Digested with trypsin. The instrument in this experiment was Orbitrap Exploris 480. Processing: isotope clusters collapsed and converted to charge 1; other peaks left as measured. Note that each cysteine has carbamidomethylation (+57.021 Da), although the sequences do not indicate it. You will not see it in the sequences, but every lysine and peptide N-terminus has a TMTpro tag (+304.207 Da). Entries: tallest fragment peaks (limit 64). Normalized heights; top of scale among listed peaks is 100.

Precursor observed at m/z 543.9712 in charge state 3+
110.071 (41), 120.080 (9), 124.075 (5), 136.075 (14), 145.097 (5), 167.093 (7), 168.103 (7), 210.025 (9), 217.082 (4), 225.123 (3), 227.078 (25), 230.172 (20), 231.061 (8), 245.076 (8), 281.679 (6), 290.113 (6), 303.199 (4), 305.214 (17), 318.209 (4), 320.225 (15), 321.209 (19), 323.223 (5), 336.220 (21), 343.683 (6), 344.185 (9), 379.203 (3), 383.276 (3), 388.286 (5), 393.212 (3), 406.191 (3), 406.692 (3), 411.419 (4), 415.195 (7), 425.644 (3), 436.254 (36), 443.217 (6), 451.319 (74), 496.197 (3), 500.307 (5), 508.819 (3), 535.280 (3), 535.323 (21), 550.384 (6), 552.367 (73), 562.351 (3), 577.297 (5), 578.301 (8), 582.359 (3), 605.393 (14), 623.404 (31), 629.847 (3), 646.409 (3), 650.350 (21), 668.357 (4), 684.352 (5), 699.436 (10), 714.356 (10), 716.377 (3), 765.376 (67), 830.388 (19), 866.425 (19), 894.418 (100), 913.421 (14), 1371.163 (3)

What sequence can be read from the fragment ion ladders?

Neutral mass 1628.892 Da (precursor m/z 543.9712, 3+).

y series, read from the C-terminus, beginning at water plus a proton (19.018):
y1 451.319: +432.301 = K(+304.21)
y2 552.367: +101.048 = T
y3 623.404: +71.037 = A
Gap from the last y ion to MH+: 1006.50 = an unassigned stretch

b series read N-terminus first; origin at a proton (1.007):
b1 436.254: +435.247 = M with the terminal +304.21
b2 535.323: +99.069 = V
b3 650.350: +115.027 = D
b4 765.376: +115.026 = D
b5 894.418: +129.042 = E

Between the cleavages of b 894.418 and y 623.404, by the precursor mass: 113.08 = L/I

The peptide that matches is MVDDELATK, with a calculated mass of 1628.894 Da. These steps cannot tell L from I.

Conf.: almost certain
Labelled peaks:
217.082 → internal-DE-CO
231.061 → internal-DD
245.076 → internal-DE
303.199 → y_3-H2O(2+)
305.214 → tag ion
436.254 → b_1
451.319 → y_1
535.323 → b_2
552.367 → y_2
605.393 → y_3-H2O
623.404 → y_3
650.350 → b_3
765.376 → b_4
866.425 → a_5
894.418 → b_5